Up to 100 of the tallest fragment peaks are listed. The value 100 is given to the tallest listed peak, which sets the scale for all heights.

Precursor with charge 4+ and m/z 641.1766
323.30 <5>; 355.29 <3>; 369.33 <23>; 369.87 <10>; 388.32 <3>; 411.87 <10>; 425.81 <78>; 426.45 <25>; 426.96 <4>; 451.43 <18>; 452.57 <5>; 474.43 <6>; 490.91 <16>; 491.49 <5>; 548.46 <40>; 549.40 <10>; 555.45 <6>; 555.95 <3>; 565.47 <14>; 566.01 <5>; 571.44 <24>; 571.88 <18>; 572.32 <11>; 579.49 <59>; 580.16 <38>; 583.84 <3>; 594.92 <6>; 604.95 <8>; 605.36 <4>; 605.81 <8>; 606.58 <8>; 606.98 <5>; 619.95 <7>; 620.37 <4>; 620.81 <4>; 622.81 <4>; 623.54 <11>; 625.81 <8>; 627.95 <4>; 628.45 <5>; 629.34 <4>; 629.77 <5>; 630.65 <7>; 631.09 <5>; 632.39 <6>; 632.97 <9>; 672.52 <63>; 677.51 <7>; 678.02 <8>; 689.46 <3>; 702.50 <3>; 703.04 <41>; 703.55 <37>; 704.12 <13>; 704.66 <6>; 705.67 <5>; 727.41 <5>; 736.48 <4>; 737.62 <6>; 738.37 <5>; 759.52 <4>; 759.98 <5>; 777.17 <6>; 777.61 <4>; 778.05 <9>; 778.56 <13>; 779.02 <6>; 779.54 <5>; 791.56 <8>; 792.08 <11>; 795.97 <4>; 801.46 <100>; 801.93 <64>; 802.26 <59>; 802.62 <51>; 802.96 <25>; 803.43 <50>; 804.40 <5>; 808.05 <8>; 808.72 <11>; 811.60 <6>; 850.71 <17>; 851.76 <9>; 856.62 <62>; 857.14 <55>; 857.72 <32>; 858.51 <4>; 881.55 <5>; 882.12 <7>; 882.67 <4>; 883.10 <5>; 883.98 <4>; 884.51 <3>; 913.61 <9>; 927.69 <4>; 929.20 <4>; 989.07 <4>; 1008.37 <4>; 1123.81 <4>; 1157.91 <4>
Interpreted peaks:
451.43 y1 +K[TMTpro]
548.46 y2 +P
490.91 y3^2 +K[TMTpro]
604.95 y5^2 +VE
703.04 y7^2 +PV
856.62 y10^2 +PPL
737.62 b1 +[TMTpro]-K[TMTpro]
369.33 b1^2
850.71 b2 +L
425.81 b2^2
1157.91 b5 +PPL
579.49 b5^2
672.52 b10^3
452.57 y1 iso1
549.40 y2 iso1
851.76 b2 iso1
Matches: {"[TMTpro]-K[TMTpro]LPPLPVVEK[TMTpro]PK[TMTpro]": 0.99}
Chemical formula: C97[13C]28H213N19[15N]8O27; Explained intensity: 31%; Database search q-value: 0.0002; Source protein: Double-stranded RNA-binding protein Staufen homolog 2 (STAU2, Q9NUL3); Residues: 274-285; Order taken from the database: P3-L5, P6-V7, V8-E9

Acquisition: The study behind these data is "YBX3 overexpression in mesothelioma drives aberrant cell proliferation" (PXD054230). Derived from Homo sapiens. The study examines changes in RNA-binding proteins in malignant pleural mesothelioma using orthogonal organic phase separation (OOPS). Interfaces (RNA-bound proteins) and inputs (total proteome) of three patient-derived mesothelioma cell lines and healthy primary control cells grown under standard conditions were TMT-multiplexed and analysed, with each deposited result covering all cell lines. The digest was prepared with trypsin. Instrument and fragmentation method: Orbitrap Fusion Lumos, CID. Fragments were measured at unit resolution, so match them within 0.5 m/z.